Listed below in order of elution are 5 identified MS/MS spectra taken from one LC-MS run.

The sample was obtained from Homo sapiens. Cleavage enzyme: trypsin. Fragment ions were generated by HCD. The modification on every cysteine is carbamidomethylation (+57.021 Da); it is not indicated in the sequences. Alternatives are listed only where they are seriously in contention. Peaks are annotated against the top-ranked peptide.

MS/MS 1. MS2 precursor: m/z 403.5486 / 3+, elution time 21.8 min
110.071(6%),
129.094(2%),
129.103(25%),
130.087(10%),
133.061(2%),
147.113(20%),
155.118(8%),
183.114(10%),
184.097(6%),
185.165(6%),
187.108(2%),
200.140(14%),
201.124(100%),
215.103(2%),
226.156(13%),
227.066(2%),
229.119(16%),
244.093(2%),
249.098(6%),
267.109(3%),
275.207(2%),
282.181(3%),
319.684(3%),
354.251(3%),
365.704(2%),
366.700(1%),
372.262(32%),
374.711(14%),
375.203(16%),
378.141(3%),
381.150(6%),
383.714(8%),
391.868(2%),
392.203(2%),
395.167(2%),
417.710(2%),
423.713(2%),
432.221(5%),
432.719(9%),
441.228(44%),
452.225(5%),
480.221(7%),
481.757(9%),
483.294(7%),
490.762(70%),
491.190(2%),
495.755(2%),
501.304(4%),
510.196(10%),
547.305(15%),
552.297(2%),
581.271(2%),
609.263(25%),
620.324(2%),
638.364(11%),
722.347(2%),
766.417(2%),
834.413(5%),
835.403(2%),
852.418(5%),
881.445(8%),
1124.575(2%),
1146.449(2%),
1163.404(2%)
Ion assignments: 110.071 imm H; 129.103 y1-H2O; 130.087 y1-NH3; 147.113 y1; 187.108 internal VD-CO; 201.124 a2; 215.103 internal VD; 226.156 internal PK; 229.119 b2; 244.093 internal DQ; 249.098 internal HE-H2O; 267.109 internal HE; 275.207 y2; 319.684 y5++; 354.251 y3-H2O; 372.262 y3; 374.711 y6-H2O++; 375.203 y6-NH3++; 381.150 internal DQH; 383.714 y6++; 395.167 internal QHE; 432.221 y7-H2O++; 432.719 y7-NH3++; 441.228 y7++; 480.221 internal VDQH; 481.757 y8-H2O++; 483.294 y4-H2O; 490.762 y8++; 501.304 y4; 510.196 internal DQHE; 547.305 y9++; 638.364 y5; 766.417 y6; 881.445 y7
Peptide candidates: {"N[Deamidated]LVDQHEPKK": 0.99}

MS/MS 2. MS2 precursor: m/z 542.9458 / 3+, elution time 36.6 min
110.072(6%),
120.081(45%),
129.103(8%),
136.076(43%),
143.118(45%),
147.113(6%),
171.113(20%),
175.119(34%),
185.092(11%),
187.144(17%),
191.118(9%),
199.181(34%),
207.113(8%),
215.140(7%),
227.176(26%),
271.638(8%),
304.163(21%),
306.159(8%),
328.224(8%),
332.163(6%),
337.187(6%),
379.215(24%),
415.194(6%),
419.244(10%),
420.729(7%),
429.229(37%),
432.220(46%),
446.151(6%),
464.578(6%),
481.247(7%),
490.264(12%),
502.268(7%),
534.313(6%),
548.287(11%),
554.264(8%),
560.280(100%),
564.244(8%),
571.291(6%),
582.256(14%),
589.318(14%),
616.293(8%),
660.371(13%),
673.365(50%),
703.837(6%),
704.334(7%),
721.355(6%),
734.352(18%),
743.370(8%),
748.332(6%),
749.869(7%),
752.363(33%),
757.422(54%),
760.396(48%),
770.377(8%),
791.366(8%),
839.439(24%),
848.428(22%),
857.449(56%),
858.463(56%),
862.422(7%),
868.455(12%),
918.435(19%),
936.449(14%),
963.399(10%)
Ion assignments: 120.081 imm F; 136.076 imm Y; 143.118 a2; 171.113 b2; 175.119 y1; 185.092 internal PS; 271.638 y4-H2O++; 304.163 y2; 337.187 y5++; 415.194 y3-NH3; 429.229 y7++; 432.220 y3; 502.268 b5-H2O; 560.280 y4; 673.365 y5; 743.370 y6-NH3; 752.363 b7-H2O; 760.396 y6; 770.377 b7; 839.439 y7-H2O; 857.449 y7; 936.449 b9-H2O
Peptide candidates: {"AVFTTSYPSLQQER": 0.99}

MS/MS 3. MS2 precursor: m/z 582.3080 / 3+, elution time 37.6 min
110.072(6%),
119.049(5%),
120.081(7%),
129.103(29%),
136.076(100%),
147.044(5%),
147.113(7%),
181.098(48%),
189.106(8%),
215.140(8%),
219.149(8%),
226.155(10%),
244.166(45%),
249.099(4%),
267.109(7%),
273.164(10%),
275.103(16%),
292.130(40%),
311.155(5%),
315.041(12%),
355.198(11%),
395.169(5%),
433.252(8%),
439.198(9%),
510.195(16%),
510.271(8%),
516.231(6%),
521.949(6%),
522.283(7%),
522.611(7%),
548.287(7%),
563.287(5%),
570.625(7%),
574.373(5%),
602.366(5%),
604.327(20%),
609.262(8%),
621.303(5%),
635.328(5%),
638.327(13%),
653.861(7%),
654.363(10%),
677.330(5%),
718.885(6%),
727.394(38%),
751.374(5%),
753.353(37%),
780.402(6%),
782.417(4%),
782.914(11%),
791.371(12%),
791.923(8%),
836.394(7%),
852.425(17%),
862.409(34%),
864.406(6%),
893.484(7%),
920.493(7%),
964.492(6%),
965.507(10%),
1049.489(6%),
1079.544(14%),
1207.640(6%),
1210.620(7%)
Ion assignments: 110.072 imm H; 120.081 imm F; 129.103 y1-H2O; 136.076 imm Y; 147.113 y1; 226.155 y2-H2O; 244.166 y2; 249.099 internal HE-H2O; 267.109 internal HE; 275.103 b2-NH3; 292.130 b2; 311.155 y5-NH3++; 355.198 y3-H2O; 395.169 internal QHE; 439.198 b3; 510.195 internal DQHE; 510.271 y4; 604.327 y10++; 621.303 y5-NH3; 638.327 y5; 653.861 y11++; 654.363 y11++ 13C; 718.885 y12-NH3++; 727.394 y12++; 751.374 b12++; 753.353 y6; 780.402 b6; 782.417 y13-H2O++; 782.914 y13-NH3++; 852.425 y7; 893.484 b7; 965.507 y8; 1079.544 y9; 1207.640 y10
Peptide candidates: {"YQFVKNLVDQHEPK": 0.99}

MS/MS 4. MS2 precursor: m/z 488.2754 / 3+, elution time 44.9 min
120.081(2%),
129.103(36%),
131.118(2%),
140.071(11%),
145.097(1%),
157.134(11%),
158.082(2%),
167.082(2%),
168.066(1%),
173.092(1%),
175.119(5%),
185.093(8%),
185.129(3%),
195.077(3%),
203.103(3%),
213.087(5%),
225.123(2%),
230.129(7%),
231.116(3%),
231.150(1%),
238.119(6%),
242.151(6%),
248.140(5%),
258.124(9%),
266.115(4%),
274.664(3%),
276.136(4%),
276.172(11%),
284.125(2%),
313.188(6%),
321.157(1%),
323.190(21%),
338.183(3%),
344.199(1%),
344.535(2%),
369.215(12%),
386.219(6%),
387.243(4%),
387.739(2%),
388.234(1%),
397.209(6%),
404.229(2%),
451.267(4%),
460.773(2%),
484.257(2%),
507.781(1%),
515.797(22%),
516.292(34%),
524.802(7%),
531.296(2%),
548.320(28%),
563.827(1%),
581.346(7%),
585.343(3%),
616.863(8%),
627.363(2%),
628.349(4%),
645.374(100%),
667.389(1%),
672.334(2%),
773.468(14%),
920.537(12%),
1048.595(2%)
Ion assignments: 120.081 imm F; 145.097 internal TA-CO; 157.134 internal AI-CO; 173.092 internal TA; 175.119 y1; 185.129 internal AI; 203.103 a2; 213.087 b2-H2O; 242.151 internal IQ; 248.140 internal QF-CO; 274.664 y4++; 276.136 internal QF; 276.172 internal FK; 284.125 b3-H2O; 313.188 internal AIQ; 321.157 y2-NH3; 323.190 y5++; 338.183 y2; 397.209 b4-H2O; 404.229 internal QFK; 451.267 y3; 460.773 y7++; 516.292 y8-NH3++; 524.802 y8++; 531.296 y4-NH3; 548.320 y4; 581.346 y9++; 616.863 y10++; 628.349 y5-NH3; 645.374 y5; 667.389 y11++; 672.334 b6-H2O; 773.468 y6; 920.537 y7; 1048.595 y8
Peptide candidates: {"ETAIQFKPPLYR": 0.99}

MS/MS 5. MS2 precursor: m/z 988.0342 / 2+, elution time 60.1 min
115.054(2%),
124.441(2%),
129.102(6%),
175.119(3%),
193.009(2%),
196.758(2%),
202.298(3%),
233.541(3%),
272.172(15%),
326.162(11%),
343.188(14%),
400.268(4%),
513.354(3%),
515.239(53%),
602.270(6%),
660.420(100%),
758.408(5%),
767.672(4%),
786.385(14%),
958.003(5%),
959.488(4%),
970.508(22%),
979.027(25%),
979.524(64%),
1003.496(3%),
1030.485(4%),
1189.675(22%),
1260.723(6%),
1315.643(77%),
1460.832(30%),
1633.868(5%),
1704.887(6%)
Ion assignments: 175.119 y1; 272.172 y2; 326.162 b2-NH3; 343.188 b2; 400.268 y3; 513.354 y4; 515.239 b4; 602.270 b5; 660.420 y5; 786.385 b7; 979.027 precursor-H2O++; 979.524 precursor-NH3++; 1189.675 y10; 1260.723 y11; 1315.643 b12; 1460.832 y13
Peptide candidates: {"WRGDSLAPFLGDFLKPR": 0.99}